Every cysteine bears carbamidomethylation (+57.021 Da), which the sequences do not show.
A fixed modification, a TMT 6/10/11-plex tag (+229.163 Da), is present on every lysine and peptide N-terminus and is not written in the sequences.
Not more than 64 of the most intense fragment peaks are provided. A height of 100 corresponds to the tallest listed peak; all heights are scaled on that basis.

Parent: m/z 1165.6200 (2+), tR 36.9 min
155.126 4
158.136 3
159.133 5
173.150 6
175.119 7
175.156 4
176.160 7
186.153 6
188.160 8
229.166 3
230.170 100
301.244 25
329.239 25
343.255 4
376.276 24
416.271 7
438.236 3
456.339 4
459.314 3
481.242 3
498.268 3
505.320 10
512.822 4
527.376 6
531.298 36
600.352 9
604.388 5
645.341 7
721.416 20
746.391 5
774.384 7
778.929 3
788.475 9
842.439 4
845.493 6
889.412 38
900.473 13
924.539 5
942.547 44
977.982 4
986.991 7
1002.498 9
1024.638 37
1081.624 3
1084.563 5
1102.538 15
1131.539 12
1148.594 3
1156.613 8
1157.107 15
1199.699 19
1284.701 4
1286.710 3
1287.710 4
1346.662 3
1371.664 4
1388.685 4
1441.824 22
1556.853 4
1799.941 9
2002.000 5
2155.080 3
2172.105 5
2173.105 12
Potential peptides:
1. VSDNEDLETRPGPSVEK (confidence 99%)
Calculated monoisotopic mass: 2329.2167 Da
Precursor mass error: +3.7 ppm
Share of listed intensity explained: 74%
Backbone bonds with an ion: 14 of 16
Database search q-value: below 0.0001
Organism: Mus musculus
Labelled peaks:
155.126 4 ?
158.136 3 ?
159.133 5 ?
173.150 6 ?
175.119 7 ?
175.156 4 ?
176.160 7 ?
186.153 6 ?
188.160 8 ?
229.166 3 ?
230.170 100 cleaved tag
301.244 25 a1
329.239 25 b1
343.255 4 ?
376.276 24 y1
416.271 7 b2
438.236 3 int(PGPSV)
456.339 4 ?
459.314 3 ?
481.242 3 ?
498.268 3 ?
505.320 10 y2
512.822 4 ?
527.376 6 ?
531.298 36 b3
600.352 9 y9++
604.388 5 y3
645.341 7 b4
721.416 20 y11++
746.391 5 a5
774.384 7 b5
778.929 3 y12++
788.475 9 y5
842.439 4 ?
845.493 6 y6
889.412 38 b6
900.473 13 y14++
924.539 5 y7-H2O
942.547 44 y7
977.982 4 b16++
986.991 7 ?
1002.498 9 b7
1024.638 37 ?
1081.624 3 y8-NH3
1084.563 5 ?
1102.538 15 ?
1131.539 12 b8
1148.594 3 ?
1156.613 8 precursor-H2O++
1157.107 15 precursor-NH3++
1199.699 19 y9
1284.701 4 ?
1286.710 3 ?
1287.710 4 ?
1346.662 3 ?
1371.664 4 b10-NH3
1388.685 4 b10
1441.824 22 y11
1556.853 4 y12
1799.941 9 y14
2002.000 5 y16
2155.080 3 ?
2172.105 5 ?
2173.105 12 ?

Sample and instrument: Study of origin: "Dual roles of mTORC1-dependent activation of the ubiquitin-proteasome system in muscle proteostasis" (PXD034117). Sample species: Mus musculus. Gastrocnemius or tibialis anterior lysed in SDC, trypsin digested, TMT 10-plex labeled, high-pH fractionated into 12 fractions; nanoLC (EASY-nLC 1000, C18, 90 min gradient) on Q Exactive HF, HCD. Experimental condition: material: skeletal muscle. The digest was prepared with trypsin. Source instrument: Q Exactive HF.